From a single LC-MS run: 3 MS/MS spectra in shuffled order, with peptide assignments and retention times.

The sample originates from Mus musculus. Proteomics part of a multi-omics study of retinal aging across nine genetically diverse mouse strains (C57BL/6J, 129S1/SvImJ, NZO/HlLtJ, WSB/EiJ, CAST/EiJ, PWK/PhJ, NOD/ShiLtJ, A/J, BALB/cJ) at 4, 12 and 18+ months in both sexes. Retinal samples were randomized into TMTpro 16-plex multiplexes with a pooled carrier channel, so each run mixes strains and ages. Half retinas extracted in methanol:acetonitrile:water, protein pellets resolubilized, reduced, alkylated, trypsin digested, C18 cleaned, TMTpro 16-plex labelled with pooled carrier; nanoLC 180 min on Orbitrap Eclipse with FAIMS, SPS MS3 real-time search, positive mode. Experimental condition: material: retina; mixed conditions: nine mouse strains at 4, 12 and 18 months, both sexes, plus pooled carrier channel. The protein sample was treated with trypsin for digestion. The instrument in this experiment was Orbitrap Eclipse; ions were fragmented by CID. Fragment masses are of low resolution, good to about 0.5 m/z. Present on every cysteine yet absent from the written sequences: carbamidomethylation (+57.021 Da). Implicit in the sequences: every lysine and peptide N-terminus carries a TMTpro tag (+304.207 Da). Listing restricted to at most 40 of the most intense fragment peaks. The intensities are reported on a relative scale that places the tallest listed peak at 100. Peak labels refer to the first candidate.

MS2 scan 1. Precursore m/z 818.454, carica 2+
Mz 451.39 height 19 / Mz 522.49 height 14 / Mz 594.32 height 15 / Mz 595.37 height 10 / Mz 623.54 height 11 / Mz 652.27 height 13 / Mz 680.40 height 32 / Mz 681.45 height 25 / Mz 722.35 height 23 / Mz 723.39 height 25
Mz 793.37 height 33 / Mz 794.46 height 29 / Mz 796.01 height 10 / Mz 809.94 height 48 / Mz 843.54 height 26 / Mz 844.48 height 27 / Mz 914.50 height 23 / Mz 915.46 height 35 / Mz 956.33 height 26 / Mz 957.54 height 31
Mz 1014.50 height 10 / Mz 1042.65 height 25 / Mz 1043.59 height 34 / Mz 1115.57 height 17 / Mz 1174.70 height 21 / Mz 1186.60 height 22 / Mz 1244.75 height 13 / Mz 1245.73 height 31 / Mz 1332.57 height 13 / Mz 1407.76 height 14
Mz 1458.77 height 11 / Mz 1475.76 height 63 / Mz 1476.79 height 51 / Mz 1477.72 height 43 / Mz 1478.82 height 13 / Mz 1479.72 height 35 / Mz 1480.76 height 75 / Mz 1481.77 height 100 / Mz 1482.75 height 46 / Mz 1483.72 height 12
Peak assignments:
y1 +K 451.39
y4 +GTA 680.40
y5 +Y 843.54
y6 +A 914.50
y8 +GA 1042.65
y10 +AM 1244.75
b3 +SAM 594.32
b5 +GA 722.35
b6 +A 793.37
b7 +Y 956.33
Sequence: SAMGAAYGTAK (confident)
Eluted at 54.8 min

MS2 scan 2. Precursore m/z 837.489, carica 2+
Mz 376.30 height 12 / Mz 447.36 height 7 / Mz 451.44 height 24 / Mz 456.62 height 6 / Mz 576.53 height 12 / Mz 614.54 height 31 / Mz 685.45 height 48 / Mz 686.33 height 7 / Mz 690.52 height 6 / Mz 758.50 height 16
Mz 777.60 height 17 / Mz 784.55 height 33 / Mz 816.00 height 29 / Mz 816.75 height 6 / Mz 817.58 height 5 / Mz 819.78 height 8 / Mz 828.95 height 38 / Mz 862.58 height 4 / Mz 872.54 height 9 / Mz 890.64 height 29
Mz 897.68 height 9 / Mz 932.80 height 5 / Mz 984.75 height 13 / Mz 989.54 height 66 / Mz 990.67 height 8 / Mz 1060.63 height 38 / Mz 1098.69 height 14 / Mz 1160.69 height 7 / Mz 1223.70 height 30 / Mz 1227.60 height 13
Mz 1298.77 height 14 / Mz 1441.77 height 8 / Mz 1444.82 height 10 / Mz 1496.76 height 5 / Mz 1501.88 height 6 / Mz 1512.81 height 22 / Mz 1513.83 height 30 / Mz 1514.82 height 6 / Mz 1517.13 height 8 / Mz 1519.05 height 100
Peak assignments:
y1 +K 451.44
y3 +AY 685.45
y4 +V 784.55
y5 +L 897.68
y6 +S 984.75
y7 +N 1098.69
y8 +E 1227.60
y9 +A 1298.77
b1 +A 376.30
b2 +A 447.36
b3 +E 576.53
b4 +N 690.52
b5 +S 777.60
b6 +L 890.64
b7 +V 989.54
b8 +A 1060.63
b9 +Y 1223.70
b6-H2O 872.54
a6 862.58
y2 or y8++ 614.54
p-H2O++ 828.95
y3 M+1 686.33
b7 M+1 990.67
Sequence: AAENSLVAYK (confident)
Eluted at 68.4 min

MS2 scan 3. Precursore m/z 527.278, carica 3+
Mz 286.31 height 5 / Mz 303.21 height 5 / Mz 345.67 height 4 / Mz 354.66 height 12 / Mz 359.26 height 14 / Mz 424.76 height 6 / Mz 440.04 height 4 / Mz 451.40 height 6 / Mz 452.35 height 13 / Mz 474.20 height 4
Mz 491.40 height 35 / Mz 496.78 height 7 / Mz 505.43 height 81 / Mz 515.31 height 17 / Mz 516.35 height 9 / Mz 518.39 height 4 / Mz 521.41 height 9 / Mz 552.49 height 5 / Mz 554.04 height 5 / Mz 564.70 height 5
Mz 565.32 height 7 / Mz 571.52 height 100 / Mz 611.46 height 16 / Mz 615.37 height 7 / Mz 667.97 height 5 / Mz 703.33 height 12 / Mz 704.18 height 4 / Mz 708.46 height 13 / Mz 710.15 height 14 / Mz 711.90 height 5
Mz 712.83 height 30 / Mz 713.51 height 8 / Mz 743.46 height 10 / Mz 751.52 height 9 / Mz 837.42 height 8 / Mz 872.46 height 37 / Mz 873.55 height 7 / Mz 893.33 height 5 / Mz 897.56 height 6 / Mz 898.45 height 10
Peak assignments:
y3 +LAR 359.26
y5 +PD 571.52
y5++ 286.31
y6 +H 708.46
y6++ 354.66
y7 +E 837.42
b1 +F 452.35
b2 +Y 615.37
b3 +Q 743.46
b4 +E 872.46
b5++ +H 505.43
b6++ +P 554.04
b7++ +D 611.46
b8++ +L 667.97
b9++ +A 703.33
p-H2O+++ 521.41
b4 M+1 873.55
Sequence: FYQEHPDLAR (confident)
Eluted at 52.6 min